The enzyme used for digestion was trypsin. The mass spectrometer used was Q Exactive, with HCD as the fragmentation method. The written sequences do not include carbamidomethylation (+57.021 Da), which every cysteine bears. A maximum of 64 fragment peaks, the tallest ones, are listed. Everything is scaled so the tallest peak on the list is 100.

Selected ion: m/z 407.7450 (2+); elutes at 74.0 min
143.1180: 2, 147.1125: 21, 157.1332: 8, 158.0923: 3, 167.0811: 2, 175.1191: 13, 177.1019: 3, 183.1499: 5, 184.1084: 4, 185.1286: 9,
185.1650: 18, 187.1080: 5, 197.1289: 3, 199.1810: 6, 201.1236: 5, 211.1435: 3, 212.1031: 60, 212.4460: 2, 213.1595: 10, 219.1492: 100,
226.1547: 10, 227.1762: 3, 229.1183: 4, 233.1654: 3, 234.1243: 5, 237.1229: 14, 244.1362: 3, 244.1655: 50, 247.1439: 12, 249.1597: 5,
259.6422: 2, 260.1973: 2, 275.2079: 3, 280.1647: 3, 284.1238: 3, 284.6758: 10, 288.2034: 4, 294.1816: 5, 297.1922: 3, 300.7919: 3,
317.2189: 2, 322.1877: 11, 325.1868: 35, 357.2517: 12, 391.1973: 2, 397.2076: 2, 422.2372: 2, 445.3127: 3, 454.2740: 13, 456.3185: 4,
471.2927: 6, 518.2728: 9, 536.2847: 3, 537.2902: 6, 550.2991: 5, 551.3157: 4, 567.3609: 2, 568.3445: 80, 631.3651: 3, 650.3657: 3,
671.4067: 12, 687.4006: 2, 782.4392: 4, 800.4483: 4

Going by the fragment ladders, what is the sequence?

A precursor at m/z 407.7450 with charge 2+ means a neutral mass of 813.475 Da.

The y ladder begins at 19.018 (water plus a proton) and is read from the C-terminus:
y1 147.1125: +128.0947 = K
y2 244.1655: +97.0530 = P
y3 357.2517: +113.0862 = L/I
y4 471.2927: +114.0410 = N
y5 568.3445: +97.0518 = P
Between the last y ion and the whole peptide (MH+): 246.14 = perhaps F + V (order unknown)

Putting the steps together: <246.14>PNLPK. This is not a full sequence. Each L may be isoleucine.

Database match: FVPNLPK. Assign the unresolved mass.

FV accounts for the 246.14 gap (calc. 246.137).
Calculated mass 813.475 Da; observed 813.475 Da.

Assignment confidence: 98%
Peak labels: a2 219.1492; y5 568.3445; int PN 212.1031; y2 244.1655; int PNL 325.1868; y1 147.1125; y3 357.2517; b2 247.1439; y2-H2O 226.1547; y5++ 284.6758; y4 471.2927; int LP-CO 183.1499; y5-NH3 551.3157; int PN-CO 184.1084; b6-H2O 650.3657; int LP 211.1435; int VP 197.1289; int PNLP 422.2372